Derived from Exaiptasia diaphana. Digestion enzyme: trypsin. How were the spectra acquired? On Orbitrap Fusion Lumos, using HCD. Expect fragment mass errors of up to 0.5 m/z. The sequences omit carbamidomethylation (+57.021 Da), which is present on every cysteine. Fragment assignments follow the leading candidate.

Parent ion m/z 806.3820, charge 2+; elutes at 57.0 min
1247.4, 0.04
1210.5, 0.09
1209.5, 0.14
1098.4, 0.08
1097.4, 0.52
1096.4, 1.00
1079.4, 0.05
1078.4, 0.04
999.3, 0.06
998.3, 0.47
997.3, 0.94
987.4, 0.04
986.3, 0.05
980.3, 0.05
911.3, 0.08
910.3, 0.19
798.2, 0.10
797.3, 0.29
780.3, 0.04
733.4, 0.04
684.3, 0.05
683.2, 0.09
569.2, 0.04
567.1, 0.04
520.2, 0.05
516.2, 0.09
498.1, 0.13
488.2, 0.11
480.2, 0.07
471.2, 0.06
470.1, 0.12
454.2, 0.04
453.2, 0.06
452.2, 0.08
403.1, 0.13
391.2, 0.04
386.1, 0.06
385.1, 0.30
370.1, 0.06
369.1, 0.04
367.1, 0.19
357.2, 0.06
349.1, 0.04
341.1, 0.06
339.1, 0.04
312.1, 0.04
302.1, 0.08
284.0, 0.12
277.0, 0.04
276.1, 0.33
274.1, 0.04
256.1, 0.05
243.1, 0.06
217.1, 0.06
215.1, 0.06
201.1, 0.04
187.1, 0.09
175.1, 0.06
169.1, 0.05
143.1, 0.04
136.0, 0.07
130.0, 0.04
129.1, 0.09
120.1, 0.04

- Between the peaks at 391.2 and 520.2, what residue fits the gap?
  Difference 129.0, in line with glutamate (E) (residue mass 129.0).

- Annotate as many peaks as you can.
  136.0 [Y immonium] | 169.1 [b2-H2O] | 175.1 [y1] | 187.1 [b2] | 274.1 [a3] | 276.1 [y2] | 284.0 [b3-H2O] | 302.1 [b3] | 385.1 [b4-H2O] | 386.1 [b4-H2O isotope] | 391.2 [y3] | 403.1 [b4] | 488.2 [a5] | 498.1 [b5-H2O] | 516.2 [b5] | 520.2 [y4] | 683.2 [y5] | 780.3 [y6-NH3] | 910.3 [y7] | 980.3 [y8-NH3] | 997.3 [y8] | 998.3 [y8 isotope] | 1078.4 [y9-H2O] | 1079.4 [y9-NH3] | 1096.4 [y9] | 1097.4 [y9 isotope] | 1209.5 [y10] | 1210.5 [y10 isotope]

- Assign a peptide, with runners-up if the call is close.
  EGDTIVSINYEDTR
Confidence in the match: 99%

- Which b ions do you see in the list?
  b2, b3, b4 and b5.